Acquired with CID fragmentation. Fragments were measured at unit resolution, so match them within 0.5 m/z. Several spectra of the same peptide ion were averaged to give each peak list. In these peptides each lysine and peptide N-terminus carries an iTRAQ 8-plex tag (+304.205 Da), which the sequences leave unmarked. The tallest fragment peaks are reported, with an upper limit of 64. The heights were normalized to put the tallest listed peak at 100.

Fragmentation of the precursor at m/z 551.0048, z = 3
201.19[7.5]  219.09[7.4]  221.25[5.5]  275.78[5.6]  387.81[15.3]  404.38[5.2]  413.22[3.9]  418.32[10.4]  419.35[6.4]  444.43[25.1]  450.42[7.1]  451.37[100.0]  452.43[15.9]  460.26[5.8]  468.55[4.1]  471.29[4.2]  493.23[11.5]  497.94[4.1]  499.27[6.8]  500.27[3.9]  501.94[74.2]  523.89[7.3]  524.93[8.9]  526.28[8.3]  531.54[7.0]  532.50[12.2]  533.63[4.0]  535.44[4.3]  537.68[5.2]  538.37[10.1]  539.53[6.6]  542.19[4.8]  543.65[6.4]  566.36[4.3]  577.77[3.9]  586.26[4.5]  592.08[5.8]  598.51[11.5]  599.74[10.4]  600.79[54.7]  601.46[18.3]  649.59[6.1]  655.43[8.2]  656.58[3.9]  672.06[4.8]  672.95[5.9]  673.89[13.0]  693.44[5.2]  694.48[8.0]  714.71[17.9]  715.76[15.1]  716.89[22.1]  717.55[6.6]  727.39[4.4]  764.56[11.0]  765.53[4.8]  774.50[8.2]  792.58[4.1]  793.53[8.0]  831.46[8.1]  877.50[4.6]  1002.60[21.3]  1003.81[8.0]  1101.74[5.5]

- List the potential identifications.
  LNNQLDVVK
Certainty: confident, 99%

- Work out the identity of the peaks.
  451.37 -> y_1, 501.94 -> b_6²⁺, 600.79 -> b_8²⁺, 444.43 -> b_5²⁺, 1002.60 -> b_6, 452.43 -> y_1 M+1, 387.81 -> b_4²⁺, 532.50 -> b_2 or y_2-H2O, 764.56 -> y_4, 418.32 -> b_1, 774.50 -> b_4, 649.59 -> y_3, 275.78 -> y_2²⁺, 765.53 -> y_4 M+1

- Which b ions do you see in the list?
  b1, b4, b5, b6 and b8.

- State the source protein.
  Ankyrin repeat domain-containing protein 2B (AKR2B, Q29Q26), residues 328 to 336.

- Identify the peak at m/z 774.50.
  The ion b_4 gives the peak at m/z 774.50; it corresponds to the first 4 residues (LNNQ), charge 1+.